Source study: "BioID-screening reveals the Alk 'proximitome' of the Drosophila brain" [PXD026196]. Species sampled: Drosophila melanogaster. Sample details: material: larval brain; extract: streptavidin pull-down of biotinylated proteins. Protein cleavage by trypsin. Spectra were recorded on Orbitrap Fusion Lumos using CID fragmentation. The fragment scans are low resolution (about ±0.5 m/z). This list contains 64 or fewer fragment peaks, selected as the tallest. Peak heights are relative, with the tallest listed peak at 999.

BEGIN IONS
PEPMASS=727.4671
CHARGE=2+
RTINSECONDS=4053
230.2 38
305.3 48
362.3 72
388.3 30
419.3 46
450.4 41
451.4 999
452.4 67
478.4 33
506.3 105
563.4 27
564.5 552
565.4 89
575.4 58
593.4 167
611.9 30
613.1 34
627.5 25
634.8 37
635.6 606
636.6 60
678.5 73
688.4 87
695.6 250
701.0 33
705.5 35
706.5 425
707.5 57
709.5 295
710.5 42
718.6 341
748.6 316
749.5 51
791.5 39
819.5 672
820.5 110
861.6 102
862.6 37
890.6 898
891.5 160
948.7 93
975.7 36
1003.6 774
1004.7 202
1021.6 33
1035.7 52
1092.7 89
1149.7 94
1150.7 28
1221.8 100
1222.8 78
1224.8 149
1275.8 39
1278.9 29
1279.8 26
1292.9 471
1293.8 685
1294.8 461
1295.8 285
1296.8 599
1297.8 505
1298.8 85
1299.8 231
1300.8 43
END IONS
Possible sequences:
#1 [TMTpro]-GGSSLLAIK[TMTpro] (0.99)
PTMs: a TMTpro tag on the N-terminus and a TMTpro tag on K9 | Elemental formula: C53[13C]14H118N12[15N]4O18 | Theoretical neutral mass: 1452.9161 Da | Mass error: +2.4 ppm | Intensity explained: 60% | Cleavages seen: 8 of 8
Ion assignments: y1 = 451.4 | y2 = 564.5 | y3 = 635.6 | y4 = 748.6 | y5 = 861.6 | y6 = 948.7 | y7 = 1035.7 | y8 = 1092.7 | b1 = 362.3 | b2 = 419.3 | b3 = 506.3 | b4 = 593.4 | b5 = 706.5 | b6 = 819.5 | b7 = 890.6 | b8 = 1003.6 | b4-H2O = 575.4 | b5-H2O = 688.4 | a3 = 478.4 | a5 = 678.5 | a6 = 791.5 | a8 = 975.7 | precursor-H2O²⁺ = 718.6 | y1 isotope = 452.4 | y2 isotope = 565.4 | y3 isotope = 636.6 | b5 isotope = 707.5 | y4 isotope = 749.5 | b6 isotope = 820.5 | b7 isotope = 891.5 | b8 isotope = 1004.7